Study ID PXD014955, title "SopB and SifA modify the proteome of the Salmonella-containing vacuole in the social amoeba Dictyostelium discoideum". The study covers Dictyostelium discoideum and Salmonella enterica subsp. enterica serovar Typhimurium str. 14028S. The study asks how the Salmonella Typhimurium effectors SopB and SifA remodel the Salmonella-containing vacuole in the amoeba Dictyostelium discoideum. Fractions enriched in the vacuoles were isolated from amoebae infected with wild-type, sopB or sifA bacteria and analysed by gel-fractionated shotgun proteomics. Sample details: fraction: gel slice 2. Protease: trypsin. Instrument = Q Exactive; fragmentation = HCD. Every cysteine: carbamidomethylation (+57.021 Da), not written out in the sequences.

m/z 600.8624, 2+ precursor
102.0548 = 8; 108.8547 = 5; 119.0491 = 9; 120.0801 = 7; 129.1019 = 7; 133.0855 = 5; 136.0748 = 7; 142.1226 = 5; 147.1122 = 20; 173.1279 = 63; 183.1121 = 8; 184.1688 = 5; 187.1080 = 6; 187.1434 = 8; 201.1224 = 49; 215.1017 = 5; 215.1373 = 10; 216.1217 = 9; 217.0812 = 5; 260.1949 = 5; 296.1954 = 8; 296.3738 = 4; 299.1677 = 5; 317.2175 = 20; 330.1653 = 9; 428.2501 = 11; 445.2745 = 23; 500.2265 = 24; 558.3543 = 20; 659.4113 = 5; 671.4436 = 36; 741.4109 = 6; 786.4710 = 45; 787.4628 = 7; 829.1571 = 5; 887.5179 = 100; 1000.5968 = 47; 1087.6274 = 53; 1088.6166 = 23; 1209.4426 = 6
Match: ISITDLLQGLK [99%]
Modified residues: none; Molecular formula: C54H97N13O17; Monoisotopic mass: 1199.7125 Da; Mass error: -1.9 ppm; Intensity explained: 78%; Cleavages seen: 10 of 10; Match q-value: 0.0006; Protein: Myosin-I heavy chain (myoI, Q9U1M8); Location: 928-938; Neutral mass: 1199.710 Da; Order taken from the database: none
Peak labels: y8 = 887.5179 | a2 = 173.1279 | y10 = 1087.6274 | b2 = 201.1224 | y9 = 1000.5968 | y7 = 786.4710 | y6 = 671.4436 | y4 = 445.2745 | y5 = 558.3543 | y1 = 147.1122 | y3 = 317.2175 | y4-NH3 = 428.2501 | IT internal = 215.1373 | ITD internal = 330.1653 | IT-CO internal = 187.1434 | b2-H2O = 183.1121 | b3-H2O = 296.1954 | y1-H2O = 129.1019 | y2 = 260.1949 | TD internal = 217.0812 | LQG internal = 299.1677